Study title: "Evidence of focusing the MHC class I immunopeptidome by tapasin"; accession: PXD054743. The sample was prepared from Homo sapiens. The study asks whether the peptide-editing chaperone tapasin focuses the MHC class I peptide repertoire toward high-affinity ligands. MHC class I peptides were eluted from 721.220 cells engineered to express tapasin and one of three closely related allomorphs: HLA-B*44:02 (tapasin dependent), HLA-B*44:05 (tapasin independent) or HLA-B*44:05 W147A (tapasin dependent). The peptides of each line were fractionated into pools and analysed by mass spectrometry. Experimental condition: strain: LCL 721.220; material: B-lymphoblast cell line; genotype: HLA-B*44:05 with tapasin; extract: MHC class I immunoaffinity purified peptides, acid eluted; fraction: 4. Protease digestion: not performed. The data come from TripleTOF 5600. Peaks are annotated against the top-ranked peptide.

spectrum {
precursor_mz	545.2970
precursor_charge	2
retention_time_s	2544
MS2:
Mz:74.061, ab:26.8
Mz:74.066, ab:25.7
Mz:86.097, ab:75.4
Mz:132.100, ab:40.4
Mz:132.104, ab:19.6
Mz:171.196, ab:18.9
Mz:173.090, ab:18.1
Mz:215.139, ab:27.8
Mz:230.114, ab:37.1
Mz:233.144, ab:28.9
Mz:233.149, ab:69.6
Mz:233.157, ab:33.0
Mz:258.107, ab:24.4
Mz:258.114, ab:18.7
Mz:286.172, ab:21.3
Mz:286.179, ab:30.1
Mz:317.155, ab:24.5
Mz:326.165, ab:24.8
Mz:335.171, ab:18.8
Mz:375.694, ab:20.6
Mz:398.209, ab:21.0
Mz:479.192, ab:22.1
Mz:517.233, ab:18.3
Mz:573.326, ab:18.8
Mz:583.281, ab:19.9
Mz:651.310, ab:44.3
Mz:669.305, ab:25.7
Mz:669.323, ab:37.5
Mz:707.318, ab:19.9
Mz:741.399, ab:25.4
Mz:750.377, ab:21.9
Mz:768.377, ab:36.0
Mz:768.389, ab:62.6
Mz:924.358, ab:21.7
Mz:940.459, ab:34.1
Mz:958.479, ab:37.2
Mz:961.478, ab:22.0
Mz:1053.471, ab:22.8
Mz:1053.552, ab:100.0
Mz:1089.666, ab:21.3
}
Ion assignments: 74.061 [immonium T], 86.097 [immonium L/I], 132.100 [y1], 215.139 [y2-H2O], 230.114 [a2], 233.149 [y2], 258.107 [b2], 286.179 [y3-H2O], 573.326 [y6-H2O], 583.281 [b5-NH3], 669.323 [b6-H2O], 768.389 [b7-H2O], 940.459 [b9-H2O], 958.479 [b9]
Proposed peptide: QEIQTSVATL
Assignment confidence: fairly confident, 90%
Modifications: none | Formula: C46H80N12O18 | Theoretical neutral mass: 1088.5714 Da | Backbone bonds with an ion: 3 of 9 | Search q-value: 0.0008 | From protein: Nuclear pore complex protein Nup107 (NUP107, P57740)